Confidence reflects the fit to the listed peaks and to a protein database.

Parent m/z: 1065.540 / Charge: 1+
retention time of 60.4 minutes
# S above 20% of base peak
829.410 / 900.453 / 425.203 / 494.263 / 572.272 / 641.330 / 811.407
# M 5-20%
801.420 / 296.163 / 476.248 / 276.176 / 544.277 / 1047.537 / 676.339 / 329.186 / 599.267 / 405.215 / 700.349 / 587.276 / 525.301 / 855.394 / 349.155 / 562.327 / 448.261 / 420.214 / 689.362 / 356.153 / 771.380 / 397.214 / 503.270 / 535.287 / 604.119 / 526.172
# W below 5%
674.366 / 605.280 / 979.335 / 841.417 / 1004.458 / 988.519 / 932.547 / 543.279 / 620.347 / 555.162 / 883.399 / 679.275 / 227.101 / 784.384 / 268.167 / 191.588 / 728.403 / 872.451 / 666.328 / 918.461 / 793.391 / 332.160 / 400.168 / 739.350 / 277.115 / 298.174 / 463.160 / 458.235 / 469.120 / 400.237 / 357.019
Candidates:
1) [Gln->pyro-Glu]-QIAEFKEAF (very high)
Modifications: cyclisation to pyroglutamate on the N-terminus
Elemental formula: C51H72N10O15
Explained intensity: 66%
Bonds covered: 6 of 8
Source protein: Calmodulin-1 (CALM1, P0DP23)
Observed mass: 1064.533 Da
Order not shown by the fragments: Q1-I2, K6-E7
Explained peaks:
a3	268.167
FK internal	276.176
EF internal	277.115
b3	296.163
KEA internal	329.186
a4	397.214
EFK internal	405.215
b4	425.203
y4-H2O	476.248
y4	494.263
a5	544.277
b5	572.272
y5	641.330
a7	801.420
b7-H2O	811.407
b7	829.410
y7	841.417
a8	872.451
b8	900.453

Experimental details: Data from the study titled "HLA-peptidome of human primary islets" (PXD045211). The sample was prepared from Homo sapiens. Sample details: material: pancreatic islets; clinical group: non-diabetic donor; treatment: none (untreated); extract: HLA class I-bound peptides (W6/32 immunoprecipitation). Protease treatment was omitted before the peptides were measured. Acquisition instrument: timsTOF SCP.